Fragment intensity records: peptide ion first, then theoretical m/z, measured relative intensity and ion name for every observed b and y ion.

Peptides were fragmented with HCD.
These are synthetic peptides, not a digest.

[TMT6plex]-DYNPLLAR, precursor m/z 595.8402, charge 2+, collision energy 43
175.1190 <41> = y1
246.1561 <7> = y2
342.2136 <7> = y6^2+
345.1971 <27> = b1
359.2401 <4> = y3
472.3242 <2> = y4
508.2605 <22> = b2
569.3770 <15> = y5
622.3034 <100> = b3
683.4199 <4> = y6
719.3562 <12> = b4
832.4402 <16> = b5
846.4832 <28> = y7
945.5243 <3> = b6

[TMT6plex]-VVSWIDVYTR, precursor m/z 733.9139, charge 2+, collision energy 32
175.1190 <15> = y1
276.1666 <2> = y2
329.2386 <32> = b1
428.3070 <18> = b2
439.2299 <3> = y3
515.3391 <12> = b3
538.2984 <82> = y4
653.3253 <5> = y5
701.4184 <14> = b4
766.4094 <5> = y6
814.5024 <10> = b5
929.5294 <100> = b6
952.4887 <11> = y7
1028.5978 <22> = b7
1039.5208 <31> = y8
1138.5891 <52> = y9
1191.6611 <10> = b8
1292.7089 <7> = b9

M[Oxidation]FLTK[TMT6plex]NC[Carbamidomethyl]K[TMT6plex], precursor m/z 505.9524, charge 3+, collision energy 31
295.1111 <21> = b2
376.2757 <28> = y1
408.1952 <19> = b3
433.7540 <2> = b5^2+
490.7755 <2> = b6^2+
504.3073 <36> = y4^2+
536.3064 <13> = y2
554.8311 <100> = y5^2+
611.3731 <70> = y6^2+
650.3493 <29> = y3
684.9073 <14> = y7^2+

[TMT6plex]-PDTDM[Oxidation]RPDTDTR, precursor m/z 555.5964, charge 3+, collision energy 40
175.1190 <12> = y1
276.1666 <100> = y2
352.6641 <2> = y6^2+
391.1936 <1> = y3
430.7147 <2> = y7^2+
442.2499 <15> = b2
492.2412 <8> = y4
504.2324 <2> = y8^2+
543.2976 <4> = b3
607.2682 <3> = y5
658.3245 <39> = b4
695.3113 <2> = b10^2+
704.3210 <15> = y6

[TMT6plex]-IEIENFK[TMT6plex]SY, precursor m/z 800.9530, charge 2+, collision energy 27
343.2543 <71> = b1
472.2969 <70> = b2
585.3809 <29> = b3
626.3711 <28> = y3
666.9000 <100> = b7^2+
710.4160 <52> = b8^2+
714.4235 <37> = b4
773.4395 <21> = y4
828.4664 <27> = b5
887.4824 <45> = y5
975.5349 <20> = b6
1016.5250 <51> = y6
1129.6091 <46> = y7
1258.6517 <78> = y8

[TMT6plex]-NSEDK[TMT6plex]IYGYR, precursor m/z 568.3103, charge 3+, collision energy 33
175.1190 <41> = y1
338.1823 <2> = y2
344.2131 <9> = b1
395.2037 <4> = y3
431.2452 <3> = b2
514.8082 <100> = y6^2+
516.7899 <30> = b5^2+
560.2878 <10> = b3
572.3217 <22> = y7^2+
573.3320 <56> = b6^2+
636.8429 <4> = y8^2+
654.8636 <30> = b7^2+
671.3511 <3> = y5
675.3147 <39> = b4
680.3589 <12> = y9^2+
683.3744 <40> = b8^2+
764.9060 <36> = b9^2+